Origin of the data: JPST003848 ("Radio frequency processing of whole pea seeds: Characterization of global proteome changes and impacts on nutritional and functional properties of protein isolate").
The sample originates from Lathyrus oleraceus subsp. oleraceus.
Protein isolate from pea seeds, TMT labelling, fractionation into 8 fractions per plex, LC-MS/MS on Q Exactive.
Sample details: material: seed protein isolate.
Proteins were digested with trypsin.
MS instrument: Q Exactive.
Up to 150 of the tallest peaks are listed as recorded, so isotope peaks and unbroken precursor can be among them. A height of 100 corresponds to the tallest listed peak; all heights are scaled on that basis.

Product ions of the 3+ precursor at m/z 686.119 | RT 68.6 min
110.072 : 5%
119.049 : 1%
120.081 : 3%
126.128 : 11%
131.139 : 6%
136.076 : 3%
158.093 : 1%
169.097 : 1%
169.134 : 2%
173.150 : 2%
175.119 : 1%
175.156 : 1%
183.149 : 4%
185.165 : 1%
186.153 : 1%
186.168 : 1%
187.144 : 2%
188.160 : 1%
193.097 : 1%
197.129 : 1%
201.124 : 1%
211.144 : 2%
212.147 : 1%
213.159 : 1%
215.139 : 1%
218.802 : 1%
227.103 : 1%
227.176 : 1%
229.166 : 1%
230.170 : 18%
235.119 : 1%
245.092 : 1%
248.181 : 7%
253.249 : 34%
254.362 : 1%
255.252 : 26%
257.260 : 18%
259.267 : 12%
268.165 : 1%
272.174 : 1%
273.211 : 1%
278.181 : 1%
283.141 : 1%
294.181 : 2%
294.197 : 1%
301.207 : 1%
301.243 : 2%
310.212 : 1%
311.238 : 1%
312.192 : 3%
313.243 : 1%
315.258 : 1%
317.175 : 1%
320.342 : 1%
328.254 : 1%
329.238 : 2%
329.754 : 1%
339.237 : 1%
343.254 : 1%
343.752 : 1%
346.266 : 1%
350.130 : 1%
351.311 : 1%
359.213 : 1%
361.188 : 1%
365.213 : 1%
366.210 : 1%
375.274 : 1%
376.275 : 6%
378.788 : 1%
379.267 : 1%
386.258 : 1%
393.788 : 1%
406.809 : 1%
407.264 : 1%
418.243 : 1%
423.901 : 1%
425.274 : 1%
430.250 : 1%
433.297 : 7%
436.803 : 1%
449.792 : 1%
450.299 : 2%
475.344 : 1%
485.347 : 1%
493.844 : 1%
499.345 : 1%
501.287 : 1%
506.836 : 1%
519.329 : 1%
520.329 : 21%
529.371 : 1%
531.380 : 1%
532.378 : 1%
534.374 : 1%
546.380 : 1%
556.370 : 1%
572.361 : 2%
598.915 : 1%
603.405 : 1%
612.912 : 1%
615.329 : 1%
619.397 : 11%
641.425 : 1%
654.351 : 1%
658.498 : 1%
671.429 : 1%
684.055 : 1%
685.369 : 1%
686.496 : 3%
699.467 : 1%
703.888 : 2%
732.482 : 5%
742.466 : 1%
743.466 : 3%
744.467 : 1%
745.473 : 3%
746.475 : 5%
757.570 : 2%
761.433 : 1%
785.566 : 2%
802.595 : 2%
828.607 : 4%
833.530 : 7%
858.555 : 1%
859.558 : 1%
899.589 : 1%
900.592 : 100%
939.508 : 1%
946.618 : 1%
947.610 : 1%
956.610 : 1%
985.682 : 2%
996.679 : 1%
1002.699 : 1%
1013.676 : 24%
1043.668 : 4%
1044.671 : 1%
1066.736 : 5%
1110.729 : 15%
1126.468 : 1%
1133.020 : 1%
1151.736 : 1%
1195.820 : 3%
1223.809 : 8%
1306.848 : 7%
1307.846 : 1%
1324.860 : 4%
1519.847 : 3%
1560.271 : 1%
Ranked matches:
1. [TMT6plex]-VK[TMT6plex]VDIPITLVSGK[TMT6plex] - very strong
PTMs: a TMT 6/10/11-plex tag on the N-terminus, a TMT 6/10/11-plex tag on K2 and a TMT 6/10/11-plex tag on K13 | Calculated monoisotopic mass: 2055.3276 Da | Explained intensity: 60% | Bond coverage: 12 of 12 | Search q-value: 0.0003 | Species: Pisum sativum | Residues whose order the peaks leave open: none
Peaks accounted for:
tag reporter: 126.13
tag reporter: 131.14
int(IP-CO): 183.15
int(LV-CO): 185.17
int(LV-CO) isotope: 186.17
int(IT-CO): 187.14
int(IT-H2O): 197.13
int(IP): 211.14
int(IP) isotope: 212.15
int(LV): 213.16
int(IT): 215.14
tag ion: 230.17
int(PIT-H2O): 294.18
a1: 301.24
int(PIT): 312.19
b1: 329.24
b2^2: 343.75
y1: 376.28
int(IPIT): 425.27
y2: 433.30
y3: 520.33
int(K[TMT6plex]VD): 572.36
b7-H2O^2: 603.41
y4: 619.40
a2: 658.50
y5: 732.48
a3: 757.57
b3: 785.57
y6: 833.53
b4: 900.59
y7: 946.62
a5: 985.68
b5: 1013.68
y8: 1043.67
y8 isotope: 1044.67
b6: 1110.73
a7: 1195.82
b7: 1223.81
b8-H2O: 1306.85
b8-H2O isotope: 1307.85
b8: 1324.86